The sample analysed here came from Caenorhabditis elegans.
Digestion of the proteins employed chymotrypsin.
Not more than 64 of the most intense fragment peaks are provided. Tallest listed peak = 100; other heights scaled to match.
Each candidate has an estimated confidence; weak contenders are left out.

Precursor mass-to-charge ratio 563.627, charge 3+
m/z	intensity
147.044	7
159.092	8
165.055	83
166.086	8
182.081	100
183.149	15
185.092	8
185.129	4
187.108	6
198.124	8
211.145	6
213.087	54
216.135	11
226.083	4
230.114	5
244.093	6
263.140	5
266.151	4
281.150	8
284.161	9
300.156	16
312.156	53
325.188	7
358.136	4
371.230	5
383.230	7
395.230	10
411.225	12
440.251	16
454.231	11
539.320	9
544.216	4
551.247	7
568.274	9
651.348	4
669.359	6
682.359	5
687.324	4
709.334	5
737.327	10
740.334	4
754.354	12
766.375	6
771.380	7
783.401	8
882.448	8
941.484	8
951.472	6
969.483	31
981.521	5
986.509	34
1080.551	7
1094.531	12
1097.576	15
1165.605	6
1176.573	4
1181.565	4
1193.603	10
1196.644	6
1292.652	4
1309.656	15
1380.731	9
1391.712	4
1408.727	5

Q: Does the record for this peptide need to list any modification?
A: No.

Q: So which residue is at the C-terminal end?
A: Tyrosine (Y)

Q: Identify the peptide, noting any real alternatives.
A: KSPLNENWKPDVVY (near certain)

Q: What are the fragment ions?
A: imm(W) (159.092), y(1) (182.081), b(2)-H2O (198.124), b(2) (216.135), y(2)-H2O (263.140), y(2) (281.150), int. PDV (312.156), int. PLN (325.188), int. NEN (358.136), int. PDVV (411.225), int. KPDV (440.251), int. PLNE (454.231), int. NENW (544.216), int. PLNEN (568.274), b(6)-H2O (651.348), b(6) (669.359), int. PLNENW (754.354), b(7)-NH3 (766.375), b(7) (783.401), a(8) (941.484), b(8)-H2O (951.472), b(8) (969.483), b(9)-NH3 (1080.551), b(9) (1097.576), b(11) (1309.656), a(12) (1380.731), b(12) (1408.727)

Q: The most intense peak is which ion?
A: The signal at m/z 182.081 is annotated y(1): the last residue (Y), charge 1+.

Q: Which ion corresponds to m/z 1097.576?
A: m/z 1097.576 is labelled b(9), which refers to the first 9 residues (KSPLNENWK), charge 1+.

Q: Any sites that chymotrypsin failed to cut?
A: n = 2; after L4 and W8.